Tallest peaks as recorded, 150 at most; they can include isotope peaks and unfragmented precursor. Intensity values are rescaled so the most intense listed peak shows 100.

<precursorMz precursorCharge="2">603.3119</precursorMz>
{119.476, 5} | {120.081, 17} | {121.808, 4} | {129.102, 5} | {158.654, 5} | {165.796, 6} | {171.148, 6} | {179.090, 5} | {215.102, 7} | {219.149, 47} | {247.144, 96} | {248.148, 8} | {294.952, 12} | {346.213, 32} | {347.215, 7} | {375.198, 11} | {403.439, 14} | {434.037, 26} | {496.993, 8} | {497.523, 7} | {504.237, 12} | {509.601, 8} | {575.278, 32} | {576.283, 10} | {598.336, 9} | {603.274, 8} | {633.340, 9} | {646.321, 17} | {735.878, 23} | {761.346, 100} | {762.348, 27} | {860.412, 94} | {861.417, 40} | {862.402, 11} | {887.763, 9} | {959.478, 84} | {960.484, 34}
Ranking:
#1 VFVVDAAEAER (confidence 99%)
Formula: C53H84N14O18
Mass error: +0.4 ppm
Matched intensity: 79%
Organism: Homo sapiens
Precursor neutral mass: 1204.609 Da
Interpreted peaks: [(120.081, "imm F"), (215.102, "int VD"), (219.149, "a2"), (247.144, "b2"), (248.148, "b2 M+1"), (346.213, "b3"), (347.215, "b3 M+1"), (375.198, "y3"), (504.237, "y4"), (575.278, "y5"), (576.283, "y5 M+1"), (646.321, "y6"), (761.346, "y7"), (762.348, "y7 M+1"), (860.412, "y8"), (861.417, "y8 M+1"), (959.478, "y9"), (960.484, "y9 M+1")]

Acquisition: The origin of the sample is Homo sapiens. Peptides were fragmented with HCD.